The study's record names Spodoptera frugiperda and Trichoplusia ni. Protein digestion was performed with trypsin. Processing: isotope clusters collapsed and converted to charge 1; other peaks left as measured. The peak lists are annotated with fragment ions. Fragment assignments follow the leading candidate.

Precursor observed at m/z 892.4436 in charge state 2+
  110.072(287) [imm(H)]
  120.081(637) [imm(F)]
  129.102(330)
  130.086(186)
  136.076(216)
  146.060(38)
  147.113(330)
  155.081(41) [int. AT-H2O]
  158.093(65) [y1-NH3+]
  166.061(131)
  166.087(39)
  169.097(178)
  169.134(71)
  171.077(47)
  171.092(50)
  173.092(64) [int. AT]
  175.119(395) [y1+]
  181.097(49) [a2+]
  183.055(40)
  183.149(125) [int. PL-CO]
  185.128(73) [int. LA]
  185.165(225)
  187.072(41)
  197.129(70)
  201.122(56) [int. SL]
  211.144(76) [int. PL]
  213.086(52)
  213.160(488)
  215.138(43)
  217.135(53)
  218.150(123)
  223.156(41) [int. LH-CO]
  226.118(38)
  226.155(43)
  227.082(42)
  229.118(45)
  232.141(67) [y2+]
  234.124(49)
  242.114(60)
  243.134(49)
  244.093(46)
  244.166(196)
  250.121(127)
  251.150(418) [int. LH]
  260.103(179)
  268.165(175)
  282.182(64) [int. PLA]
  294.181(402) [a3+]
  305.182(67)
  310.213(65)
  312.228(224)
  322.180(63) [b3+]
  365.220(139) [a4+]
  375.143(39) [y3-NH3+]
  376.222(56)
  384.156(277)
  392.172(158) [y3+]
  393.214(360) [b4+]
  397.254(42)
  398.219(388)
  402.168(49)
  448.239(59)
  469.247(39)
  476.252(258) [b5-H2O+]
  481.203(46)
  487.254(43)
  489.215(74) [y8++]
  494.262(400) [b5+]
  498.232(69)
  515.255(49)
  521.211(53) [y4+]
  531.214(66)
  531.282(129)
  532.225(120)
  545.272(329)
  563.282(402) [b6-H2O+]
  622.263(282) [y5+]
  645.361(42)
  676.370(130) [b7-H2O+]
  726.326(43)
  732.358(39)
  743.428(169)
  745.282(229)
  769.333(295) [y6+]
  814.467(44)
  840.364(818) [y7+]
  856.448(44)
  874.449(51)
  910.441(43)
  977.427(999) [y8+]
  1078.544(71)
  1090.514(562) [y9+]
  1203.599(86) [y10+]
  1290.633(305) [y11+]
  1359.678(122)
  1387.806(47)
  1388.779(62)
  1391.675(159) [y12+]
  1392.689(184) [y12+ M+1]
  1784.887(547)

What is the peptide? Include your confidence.
(pyro)-QPLATSLLHAFTEC(cam)GR
Reliability: very strong